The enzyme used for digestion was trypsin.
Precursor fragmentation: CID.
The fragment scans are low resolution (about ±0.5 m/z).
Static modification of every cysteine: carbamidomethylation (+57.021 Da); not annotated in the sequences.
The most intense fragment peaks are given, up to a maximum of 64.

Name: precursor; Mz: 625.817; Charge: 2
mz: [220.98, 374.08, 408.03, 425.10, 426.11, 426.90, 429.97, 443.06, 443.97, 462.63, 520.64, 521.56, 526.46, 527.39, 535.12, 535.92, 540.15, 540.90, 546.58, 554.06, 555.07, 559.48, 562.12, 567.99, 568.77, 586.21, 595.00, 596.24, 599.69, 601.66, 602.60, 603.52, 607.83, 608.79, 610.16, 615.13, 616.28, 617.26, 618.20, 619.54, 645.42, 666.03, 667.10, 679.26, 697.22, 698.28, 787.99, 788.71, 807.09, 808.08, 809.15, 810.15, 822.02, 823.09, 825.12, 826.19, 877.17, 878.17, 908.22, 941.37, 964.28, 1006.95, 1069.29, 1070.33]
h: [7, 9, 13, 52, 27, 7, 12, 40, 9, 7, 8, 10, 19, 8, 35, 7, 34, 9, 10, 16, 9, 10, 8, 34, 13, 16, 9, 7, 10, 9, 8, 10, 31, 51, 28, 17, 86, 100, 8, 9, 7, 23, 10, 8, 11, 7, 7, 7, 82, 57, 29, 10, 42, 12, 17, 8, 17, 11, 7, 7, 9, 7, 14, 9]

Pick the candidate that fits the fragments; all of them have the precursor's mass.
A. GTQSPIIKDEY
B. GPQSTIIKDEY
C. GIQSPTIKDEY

A, GTQSPIIKDEY.

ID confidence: 0.98
Annotated peaks: 535.12 = b10++; 825.12 = b8; 877.17 = y7; 554.06 = y4; 1069.29 = b10; 697.22 = b7; 878.17 = y7 13C; 546.58 = y9++; 1070.33 = b10 13C; 964.28 = y8; 374.08 = b4; 679.26 = b7-H2O; 826.19 = b8 13C